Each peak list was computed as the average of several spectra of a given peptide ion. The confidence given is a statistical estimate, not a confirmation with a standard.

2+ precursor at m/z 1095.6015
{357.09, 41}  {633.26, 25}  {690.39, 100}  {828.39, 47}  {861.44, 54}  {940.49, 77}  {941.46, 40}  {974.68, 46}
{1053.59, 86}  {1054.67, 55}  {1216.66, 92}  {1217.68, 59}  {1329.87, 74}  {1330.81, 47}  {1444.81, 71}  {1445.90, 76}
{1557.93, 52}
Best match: LQLDYLDLYLIHFPVATR
Confidence: 0.90
Molecular formula: C105H160N24O27; Calculated monoisotopic mass: 2189.1885 Da; Cleavages seen: 7 of 17; Residues the ladder does not order: L1-Y5, I11-H12, F13-R18
Peak identities: 690.39 = y6, 1216.66 = y10, 1053.59 = y9, 940.49 = y8, 1445.90 = y12 isotope, 1329.87 = y11, 1444.81 = y12, 1217.68 = y10 isotope, 1054.67 = y9 isotope, 861.44 = b7, 1557.93 = y13, 1330.81 = y11 isotope, 941.46 = y8 isotope, 633.26 = b5

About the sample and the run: The sample comes from Zea mays. Fragmentation = HCD. Fragment tolerance: 0.5 m/z.